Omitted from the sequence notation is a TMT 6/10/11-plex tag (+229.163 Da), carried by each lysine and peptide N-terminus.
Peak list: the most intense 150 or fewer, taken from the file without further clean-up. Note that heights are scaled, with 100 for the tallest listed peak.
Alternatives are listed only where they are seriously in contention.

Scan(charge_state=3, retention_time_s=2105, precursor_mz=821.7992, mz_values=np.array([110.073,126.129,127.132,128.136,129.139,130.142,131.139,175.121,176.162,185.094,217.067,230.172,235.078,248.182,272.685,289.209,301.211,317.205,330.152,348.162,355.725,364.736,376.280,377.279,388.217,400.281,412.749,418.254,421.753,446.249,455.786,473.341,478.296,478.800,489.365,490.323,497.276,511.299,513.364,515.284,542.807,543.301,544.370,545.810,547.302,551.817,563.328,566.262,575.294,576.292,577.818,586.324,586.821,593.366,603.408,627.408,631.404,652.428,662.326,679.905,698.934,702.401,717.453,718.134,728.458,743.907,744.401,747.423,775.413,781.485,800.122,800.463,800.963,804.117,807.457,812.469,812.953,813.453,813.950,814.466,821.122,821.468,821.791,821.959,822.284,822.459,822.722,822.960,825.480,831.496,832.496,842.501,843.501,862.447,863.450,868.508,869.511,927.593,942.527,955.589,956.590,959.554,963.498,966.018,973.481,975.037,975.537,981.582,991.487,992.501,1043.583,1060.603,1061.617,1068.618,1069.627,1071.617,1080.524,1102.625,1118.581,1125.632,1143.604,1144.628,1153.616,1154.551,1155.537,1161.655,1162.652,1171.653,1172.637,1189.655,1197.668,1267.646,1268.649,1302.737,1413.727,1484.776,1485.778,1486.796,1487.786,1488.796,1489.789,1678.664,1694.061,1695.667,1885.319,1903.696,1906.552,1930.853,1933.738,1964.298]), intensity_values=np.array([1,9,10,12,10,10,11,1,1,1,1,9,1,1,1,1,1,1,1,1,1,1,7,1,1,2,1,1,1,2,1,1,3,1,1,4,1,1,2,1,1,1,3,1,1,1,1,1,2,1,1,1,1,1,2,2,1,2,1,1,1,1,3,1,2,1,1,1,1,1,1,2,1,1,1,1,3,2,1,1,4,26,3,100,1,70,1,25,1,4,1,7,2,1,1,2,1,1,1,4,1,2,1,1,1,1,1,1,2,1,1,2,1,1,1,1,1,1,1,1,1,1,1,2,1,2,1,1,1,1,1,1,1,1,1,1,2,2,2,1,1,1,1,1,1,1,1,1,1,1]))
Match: AVINTNIM(ox)SLTTQNNLNK
P(correct): 99%
Modified residues: oxidation on M8
Elemental formula: C99[13C]8H185N27[15N]2O34S
Mass error: +7.7 ppm
Explained intensity: 30%
Backbone bonds with an ion: 17 of 17
Measured neutral mass: 2462.376 Da
Explained peaks: 376.280 (y1); 490.323 (y2); 603.408 (y3); 717.453 (y4); 831.496 (y5); 959.554 (y6); 1060.603 (y7); 1161.655 (y8); 301.211 (b1); 400.281 (b2); 513.364 (b3); 627.408 (b4); 728.458 (b5); 842.501 (b6); 955.589 (b7); 1102.625 (b8); 1189.655 (b9); 1302.737 (b10); 942.527 (y6-17); 1043.583 (y7-17); 1144.628 (y8-17); 825.480 (b6-17); 1171.653 (b9-18); 1172.637 (b9-17); 927.593 (a7); 800.463 (precursor-64^3); 217.067 (internal M(ox)S-18); 235.078 (internal M(ox)S); 330.152 (internal IM(ox)S-18); 348.162 (internal IM(ox)S); 230.172 (tag ion); 126.129 (tag reporter); 127.132 (tag reporter); 128.136 (tag reporter); 129.139 (tag reporter); 130.142 (tag reporter); 131.139 (tag reporter); 377.279 (y1 13C); 832.496 (y5 13C); 843.501 (b6 13C); 956.590 (b7 13C); 1162.652 (y8 13C)

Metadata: TMT-labelled peptides; LC-MS/MS with Top10 HCD, isolation window 2, stepped collision energy 45, 60 min gradient. Peptides were generated by digestion with trypsin. The experiment used HCD for fragmentation.